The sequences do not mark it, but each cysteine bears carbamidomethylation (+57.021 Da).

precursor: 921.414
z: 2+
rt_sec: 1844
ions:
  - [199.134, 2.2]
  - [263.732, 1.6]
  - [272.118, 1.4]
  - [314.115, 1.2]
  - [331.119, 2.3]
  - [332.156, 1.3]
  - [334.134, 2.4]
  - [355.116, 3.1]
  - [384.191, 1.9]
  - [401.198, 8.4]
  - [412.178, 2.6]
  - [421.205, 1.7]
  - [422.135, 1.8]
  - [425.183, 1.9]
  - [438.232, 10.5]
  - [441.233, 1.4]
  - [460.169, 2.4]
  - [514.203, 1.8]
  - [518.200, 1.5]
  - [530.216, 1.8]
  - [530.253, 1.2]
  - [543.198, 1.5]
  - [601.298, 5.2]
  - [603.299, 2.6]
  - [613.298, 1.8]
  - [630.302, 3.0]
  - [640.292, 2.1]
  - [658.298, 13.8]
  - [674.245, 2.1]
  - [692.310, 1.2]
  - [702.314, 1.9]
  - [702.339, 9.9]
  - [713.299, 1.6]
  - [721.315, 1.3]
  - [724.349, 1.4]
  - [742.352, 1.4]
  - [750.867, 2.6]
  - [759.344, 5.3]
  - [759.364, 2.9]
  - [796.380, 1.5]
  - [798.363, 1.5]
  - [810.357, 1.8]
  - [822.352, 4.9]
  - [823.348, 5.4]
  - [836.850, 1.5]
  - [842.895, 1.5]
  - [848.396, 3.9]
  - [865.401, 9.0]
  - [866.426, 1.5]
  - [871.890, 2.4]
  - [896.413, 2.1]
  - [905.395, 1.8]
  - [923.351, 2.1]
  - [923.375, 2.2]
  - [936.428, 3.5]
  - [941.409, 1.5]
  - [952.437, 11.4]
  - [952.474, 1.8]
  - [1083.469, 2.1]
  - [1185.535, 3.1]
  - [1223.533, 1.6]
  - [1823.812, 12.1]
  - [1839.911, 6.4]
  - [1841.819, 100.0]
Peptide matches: {"VVSDQETMSYTYYQK": "very high"}
Monoisotopic mass: 1840.8189 Da
Explained intensity: 64%
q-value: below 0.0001
Observed mass: 1840.813 Da
Order not shown by the fragments: S3-D4, Q5-E6, Y13-K15
Annotated peaks:
mz,ion
438.23,y3
601.30,y4
702.34,y5
865.40,y6
952.44,y7
1083.47,y8
721.32,y11^2+
822.35,y13^2+
871.89,y14^2+
401.20,b4
658.30,b6
759.34,b7
421.21,y3-NH3
640.29,b6-H2O
1223.53,b11-H2O
630.30,a6
1841.82,prec

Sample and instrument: Protease: trypsin.